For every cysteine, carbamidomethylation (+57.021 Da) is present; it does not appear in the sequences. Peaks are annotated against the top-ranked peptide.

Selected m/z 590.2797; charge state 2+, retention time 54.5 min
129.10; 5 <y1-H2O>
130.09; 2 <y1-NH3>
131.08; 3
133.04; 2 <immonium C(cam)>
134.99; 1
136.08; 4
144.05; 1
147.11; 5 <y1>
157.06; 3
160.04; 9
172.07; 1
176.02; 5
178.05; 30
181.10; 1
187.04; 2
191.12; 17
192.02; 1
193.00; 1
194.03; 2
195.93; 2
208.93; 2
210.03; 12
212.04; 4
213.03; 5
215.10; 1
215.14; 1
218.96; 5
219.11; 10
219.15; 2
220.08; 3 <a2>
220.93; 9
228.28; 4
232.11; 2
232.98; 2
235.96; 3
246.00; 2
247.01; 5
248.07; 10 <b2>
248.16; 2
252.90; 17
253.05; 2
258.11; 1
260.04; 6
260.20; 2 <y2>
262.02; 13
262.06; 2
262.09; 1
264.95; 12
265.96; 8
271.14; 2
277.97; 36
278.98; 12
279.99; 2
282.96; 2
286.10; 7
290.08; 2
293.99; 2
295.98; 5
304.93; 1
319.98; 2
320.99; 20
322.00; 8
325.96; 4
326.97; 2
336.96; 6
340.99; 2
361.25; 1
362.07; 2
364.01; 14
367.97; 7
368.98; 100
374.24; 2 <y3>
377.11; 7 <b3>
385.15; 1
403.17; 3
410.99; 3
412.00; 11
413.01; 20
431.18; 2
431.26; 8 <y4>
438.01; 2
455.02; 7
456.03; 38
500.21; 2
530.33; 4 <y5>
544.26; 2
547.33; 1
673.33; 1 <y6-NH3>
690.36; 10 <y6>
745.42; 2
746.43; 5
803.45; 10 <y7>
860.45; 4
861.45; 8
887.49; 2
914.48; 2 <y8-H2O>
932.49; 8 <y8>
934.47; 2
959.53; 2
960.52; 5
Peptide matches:
1) SCELCVGNIK: 0.90
PTMs: only the fixed ones
Chemical formula: C47H82N14O17S2
Precursor mass error: +2.1 ppm
Explained intensity: 12%
Bond coverage: 8 of 9

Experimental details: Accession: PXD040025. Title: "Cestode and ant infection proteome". Material from Temnothorax nylanderi was analysed. Peptides were generated by digestion with trypsin. Instrument = Q Exactive HF; fragmentation = HCD.